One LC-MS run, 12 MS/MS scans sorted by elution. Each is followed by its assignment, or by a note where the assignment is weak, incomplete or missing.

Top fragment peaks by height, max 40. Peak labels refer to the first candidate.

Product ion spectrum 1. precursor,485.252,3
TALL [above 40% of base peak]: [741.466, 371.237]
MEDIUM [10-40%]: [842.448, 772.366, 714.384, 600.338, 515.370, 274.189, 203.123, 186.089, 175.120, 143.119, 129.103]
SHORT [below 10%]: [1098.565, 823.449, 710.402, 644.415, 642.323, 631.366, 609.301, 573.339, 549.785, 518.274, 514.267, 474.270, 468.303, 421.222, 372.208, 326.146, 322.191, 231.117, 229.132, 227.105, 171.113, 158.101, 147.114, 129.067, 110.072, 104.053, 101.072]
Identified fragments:
y1 +R 175.120
y4 +VAE 474.270
y5 +V 573.339
y6 +H 710.402
y9 2+ +TDT 514.267
y10 +A 1098.565
y10 2+ 549.785
y12 2+ +GQ 642.323
b2 +GI 171.113
a2 143.119
Imm-Q 101.072
Imm-H 110.072
Potential peptides:
- GIGQATDTHVVAER, 95%
Monoisotopic mass: 1452.7321 Da

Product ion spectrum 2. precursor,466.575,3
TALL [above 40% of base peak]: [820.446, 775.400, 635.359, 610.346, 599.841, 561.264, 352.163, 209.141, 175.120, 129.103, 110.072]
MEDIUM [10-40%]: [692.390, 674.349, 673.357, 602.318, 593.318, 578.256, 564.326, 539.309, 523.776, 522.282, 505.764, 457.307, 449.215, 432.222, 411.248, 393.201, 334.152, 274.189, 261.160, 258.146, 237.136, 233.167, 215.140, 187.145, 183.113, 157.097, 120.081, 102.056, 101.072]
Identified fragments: none
Potential peptides: not identified

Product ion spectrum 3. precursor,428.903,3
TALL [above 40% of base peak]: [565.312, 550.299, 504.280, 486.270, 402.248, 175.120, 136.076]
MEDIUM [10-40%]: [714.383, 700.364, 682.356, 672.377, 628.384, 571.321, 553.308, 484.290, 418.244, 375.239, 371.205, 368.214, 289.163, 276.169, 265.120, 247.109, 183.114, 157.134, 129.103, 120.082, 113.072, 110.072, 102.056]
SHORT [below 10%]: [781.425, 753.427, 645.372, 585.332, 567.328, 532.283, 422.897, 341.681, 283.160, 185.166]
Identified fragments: none
Potential peptides: unknown

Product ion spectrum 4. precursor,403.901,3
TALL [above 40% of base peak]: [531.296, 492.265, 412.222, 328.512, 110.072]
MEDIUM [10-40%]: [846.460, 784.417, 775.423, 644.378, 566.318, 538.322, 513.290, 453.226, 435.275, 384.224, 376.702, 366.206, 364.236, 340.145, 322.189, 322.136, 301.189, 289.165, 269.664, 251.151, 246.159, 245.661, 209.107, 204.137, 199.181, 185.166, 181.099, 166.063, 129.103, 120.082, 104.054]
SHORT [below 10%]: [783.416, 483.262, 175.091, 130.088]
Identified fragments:
y2 +GK 204.137
y3 +P 301.189
y4 +T(-h2o) 384.224
y5 +F 531.296
y6 +I 644.378
y7 +M 775.423
y8 +A 846.460
y9 2+ +H 492.265
y9 3+ 328.512
y10 3+ +L 366.206
b3 +LLH 364.236
b4 +A 435.275
b5 +M 566.318
y1-H2O 129.103
y1-NH3 130.088
y5-H2O 513.290
y9-H2O 2+ 483.262
a2 199.181
a5 538.322
internal-T(-h2o)P 181.099
internal-LH 251.151
internal-LHA 322.189
internal-HAM 340.145
Imm-M 104.054
Imm-H 110.072
Imm-F 120.082
Potential peptides:
- LLHAMIFT(-h2o)PGK, 90%
Monoisotopic mass: 1208.6740 Da

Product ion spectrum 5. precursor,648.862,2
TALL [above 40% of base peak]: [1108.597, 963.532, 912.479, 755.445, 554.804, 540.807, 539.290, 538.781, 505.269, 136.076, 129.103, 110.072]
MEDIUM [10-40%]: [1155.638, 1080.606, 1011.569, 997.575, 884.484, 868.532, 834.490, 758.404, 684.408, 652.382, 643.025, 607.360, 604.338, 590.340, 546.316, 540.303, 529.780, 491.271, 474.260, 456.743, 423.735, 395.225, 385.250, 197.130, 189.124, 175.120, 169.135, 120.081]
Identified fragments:
y2 +VA 189.124
y4 +PV 385.250
b7 912.479
b7 2+ 456.743
b8 2+ +P 505.269
b9 +V 1108.597
b9 2+ 554.804
b10 2+ +V 604.338
a7 884.484
a9 1080.606
Imm-F 120.081
Imm-Y 136.076
Potential peptides:
- KYRPFGYPVVA, 75%
- another sequence or form, 25%

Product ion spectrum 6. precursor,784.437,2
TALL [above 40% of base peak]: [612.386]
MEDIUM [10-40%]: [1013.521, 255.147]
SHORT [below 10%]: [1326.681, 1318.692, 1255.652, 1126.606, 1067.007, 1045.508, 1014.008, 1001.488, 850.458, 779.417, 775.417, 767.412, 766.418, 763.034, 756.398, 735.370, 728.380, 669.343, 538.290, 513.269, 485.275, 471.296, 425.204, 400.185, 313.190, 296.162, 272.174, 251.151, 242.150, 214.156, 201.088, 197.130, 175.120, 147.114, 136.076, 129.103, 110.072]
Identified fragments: none
Potential peptides: unknown

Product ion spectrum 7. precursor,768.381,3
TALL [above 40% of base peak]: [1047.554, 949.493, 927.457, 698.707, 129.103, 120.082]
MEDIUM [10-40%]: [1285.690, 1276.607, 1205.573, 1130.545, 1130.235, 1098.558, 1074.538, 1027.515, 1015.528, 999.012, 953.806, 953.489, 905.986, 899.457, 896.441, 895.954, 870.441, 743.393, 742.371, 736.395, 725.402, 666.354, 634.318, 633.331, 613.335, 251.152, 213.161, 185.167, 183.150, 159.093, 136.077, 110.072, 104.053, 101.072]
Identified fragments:
y6 613.335
y7 +E 742.371
y8 +Q 870.441
y9 +G 927.457
y10 +F 1074.538
y11 +M 1205.573
y12 +A 1276.607
b10 899.457
b11 +Q 1027.515
b12 +A 1098.558
b7-H2O 666.354
a2 129.103
Imm-Q 101.072
Imm-M 104.053
Imm-F 120.082
Potential peptides:
- VGGDLELTGGQAMFGQEAQN(-nh3)GIK, 25%
- VGGDLELTGGQAMFGQEAQ(-nh3)NGIK, 15%
- another sequence or form, 60%

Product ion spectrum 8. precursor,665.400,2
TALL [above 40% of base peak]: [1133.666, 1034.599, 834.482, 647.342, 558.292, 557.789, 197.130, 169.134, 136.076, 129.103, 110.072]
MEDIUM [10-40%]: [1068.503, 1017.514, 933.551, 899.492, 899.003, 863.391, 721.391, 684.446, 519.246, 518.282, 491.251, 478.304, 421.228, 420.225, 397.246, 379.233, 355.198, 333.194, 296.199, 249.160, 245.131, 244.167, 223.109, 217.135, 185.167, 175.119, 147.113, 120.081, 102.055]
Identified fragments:
y1 +K 147.113
y6 721.391
y7 +I 834.482
y8 +V 933.551
y9 +T 1034.599
y10 +V 1133.666
b2 +PV 197.130
b3 +V 296.199
b4 +T 397.246
y1-H2O 129.103
b4-H2O 379.233
b5-H2O 478.304
a2 169.134
Potential peptides:
- PVVTVISMDKLK, 99%
Monoisotopic mass: 1328.7738 Da

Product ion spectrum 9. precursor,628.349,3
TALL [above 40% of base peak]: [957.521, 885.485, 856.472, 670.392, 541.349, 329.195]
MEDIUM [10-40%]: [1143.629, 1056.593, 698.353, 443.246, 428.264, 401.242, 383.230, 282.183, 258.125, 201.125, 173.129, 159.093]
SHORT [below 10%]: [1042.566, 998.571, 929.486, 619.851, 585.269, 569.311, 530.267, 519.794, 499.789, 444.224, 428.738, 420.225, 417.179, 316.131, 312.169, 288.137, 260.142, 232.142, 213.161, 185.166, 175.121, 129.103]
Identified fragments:
y1 +R 175.121
y7 929.486
b4 443.246
b12 2+ 619.851
a2 201.125
Potential peptides:
- DILTGTGVPVREAQRNR isolated at M+1, 40%
- SALRLGAEEVTVYYRR, 5%
- another sequence or form, 55%

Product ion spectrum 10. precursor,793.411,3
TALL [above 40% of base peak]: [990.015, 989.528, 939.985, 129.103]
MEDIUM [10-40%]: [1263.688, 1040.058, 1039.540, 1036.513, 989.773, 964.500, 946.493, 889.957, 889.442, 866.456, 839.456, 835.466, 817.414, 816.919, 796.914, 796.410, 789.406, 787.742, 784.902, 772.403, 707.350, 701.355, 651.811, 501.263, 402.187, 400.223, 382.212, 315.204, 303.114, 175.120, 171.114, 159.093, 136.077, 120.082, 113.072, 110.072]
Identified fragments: none
Potential peptides: unassigned

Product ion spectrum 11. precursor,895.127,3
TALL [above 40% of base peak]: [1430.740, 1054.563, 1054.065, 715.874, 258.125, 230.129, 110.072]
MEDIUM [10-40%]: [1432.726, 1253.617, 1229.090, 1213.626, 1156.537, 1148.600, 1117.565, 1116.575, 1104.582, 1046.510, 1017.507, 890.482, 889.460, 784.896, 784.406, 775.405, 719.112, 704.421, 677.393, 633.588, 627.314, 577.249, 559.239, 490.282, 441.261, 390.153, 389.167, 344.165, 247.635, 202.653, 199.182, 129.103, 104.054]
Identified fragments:
y4 490.282
y6 +TI 704.421
y8 +AD 890.482
y13 1430.740
y13 2+ 715.874
y14 2+ +H 784.406
y19 2+ 1054.065
y20 2+ +T 1104.582
b5 577.249
b9 1017.507
b10 +V 1116.575
b11 +H 1253.617
b11 2+ 627.314
y14-H2O 2+ 775.405
b2-H2O 258.125
b3-H2O 389.167
b3-NH3 390.153
b5-H2O 559.239
precursor-NH3 3+ 889.460
Imm-M 104.054
Imm-H 110.072
y19 2+ M+1 1054.563
Potential peptides:
- QFMS(-h2o)TPVIMVHPNDTIADTIALMR, 30%
- QFMST(-h2o)PVIMVHPNDTIADTIALMR, 5%
- another sequence or form, 65%

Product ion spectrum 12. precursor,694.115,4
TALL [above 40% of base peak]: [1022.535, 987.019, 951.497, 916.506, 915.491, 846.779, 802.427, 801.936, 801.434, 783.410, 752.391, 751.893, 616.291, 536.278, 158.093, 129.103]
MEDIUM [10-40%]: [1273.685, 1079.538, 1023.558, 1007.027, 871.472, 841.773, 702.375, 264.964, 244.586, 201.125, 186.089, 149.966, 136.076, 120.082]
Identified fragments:
y4 536.278
y6 +KH 801.434
y10 1273.685
y12 2+ +TE 752.391
y16 2+ 951.497
y17 2+ +A 987.019
y18 2+ +A 1022.535
b2 +NA 186.089
y1-H2O 129.103
a2 158.093
internal-VT 201.125
Imm-Y 136.076
Potential peptides:
- NASETLIAAADLVTEMVQ(deam)IKHPYEK isolated at M+1, 90%
Monoisotopic mass: 2771.4051 Da

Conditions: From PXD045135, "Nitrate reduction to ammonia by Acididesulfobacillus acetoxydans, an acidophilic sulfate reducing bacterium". Source organism: Acididesulfobacillus acetoxydans. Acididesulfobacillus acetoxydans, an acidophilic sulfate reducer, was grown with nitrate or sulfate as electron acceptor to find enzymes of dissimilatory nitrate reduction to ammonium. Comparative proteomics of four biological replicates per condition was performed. Cleaved with trypsin. Recorded with HCD fragmentation (instrument: Orbitrap Exploris 480).